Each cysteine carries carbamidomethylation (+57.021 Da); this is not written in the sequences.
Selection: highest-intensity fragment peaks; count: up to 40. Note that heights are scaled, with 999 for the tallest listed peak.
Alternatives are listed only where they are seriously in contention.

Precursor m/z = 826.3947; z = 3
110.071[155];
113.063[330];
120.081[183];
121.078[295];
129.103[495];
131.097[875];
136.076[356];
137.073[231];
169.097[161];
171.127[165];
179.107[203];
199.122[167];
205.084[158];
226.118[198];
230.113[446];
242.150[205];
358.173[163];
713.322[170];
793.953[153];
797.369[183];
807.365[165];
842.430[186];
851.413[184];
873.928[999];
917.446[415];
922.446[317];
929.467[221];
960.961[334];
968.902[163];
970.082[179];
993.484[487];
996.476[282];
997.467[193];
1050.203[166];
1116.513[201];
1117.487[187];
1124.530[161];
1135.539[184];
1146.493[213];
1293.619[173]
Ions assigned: none
Peptide call: none found
Neutral mass: 2476.162 Da

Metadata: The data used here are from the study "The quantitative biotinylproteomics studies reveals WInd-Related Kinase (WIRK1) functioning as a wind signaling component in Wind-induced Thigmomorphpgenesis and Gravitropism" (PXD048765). Sample source (organism): Arabidopsis thaliana. Conditions of this sample: material: aerial parts; treatment: wind 4 m/s for 5 min; genotype: MKK1-TurboID transgenic. Mass spectrometer: Orbitrap Fusion Lumos.